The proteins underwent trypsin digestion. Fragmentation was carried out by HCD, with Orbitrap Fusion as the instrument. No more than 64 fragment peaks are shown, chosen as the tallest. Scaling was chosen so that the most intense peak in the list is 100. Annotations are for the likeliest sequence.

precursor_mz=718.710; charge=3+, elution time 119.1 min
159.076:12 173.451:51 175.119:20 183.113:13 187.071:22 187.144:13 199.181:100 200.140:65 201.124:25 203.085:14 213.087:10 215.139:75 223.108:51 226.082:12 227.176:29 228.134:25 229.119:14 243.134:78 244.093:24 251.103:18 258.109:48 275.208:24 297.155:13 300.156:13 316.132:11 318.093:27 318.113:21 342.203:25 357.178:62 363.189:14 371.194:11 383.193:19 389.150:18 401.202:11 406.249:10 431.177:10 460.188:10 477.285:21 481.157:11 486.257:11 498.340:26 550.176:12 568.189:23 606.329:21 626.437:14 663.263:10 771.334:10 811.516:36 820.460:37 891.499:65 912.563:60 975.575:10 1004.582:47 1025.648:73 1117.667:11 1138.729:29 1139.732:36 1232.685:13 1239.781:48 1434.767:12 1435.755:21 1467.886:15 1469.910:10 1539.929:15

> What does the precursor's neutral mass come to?
2153.108 Da, from (m/z − 1.00728) × 3.

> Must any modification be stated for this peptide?
Negative.

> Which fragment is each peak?
ion	m/z
y2	275.21
y3	406.25
y4	477.29
y5	606.33
y7	820.46
y8	891.50
y9	1004.58
y10	1117.67
y11	1232.69
b2	243.13
b3	357.18
a2	215.14
internal-SDD	318.09
internal-DII	342.20
internal-SDDI	431.18
internal-YSDD	481.16

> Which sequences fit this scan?
IENISYSDDIIATIEAMKK
Match confidence: strong
Lower-ranked matches: nothing close

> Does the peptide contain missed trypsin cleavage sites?
1; cleavage was missed after K18.

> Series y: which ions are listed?
y2, y3, y4, y5, y7, y8, y9, y10 and y11.

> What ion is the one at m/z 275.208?
The peak at m/z 275.208 is assigned to y2, which represents the last 2 residues (KK), charge 1+.

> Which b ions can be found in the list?
b2 and b3.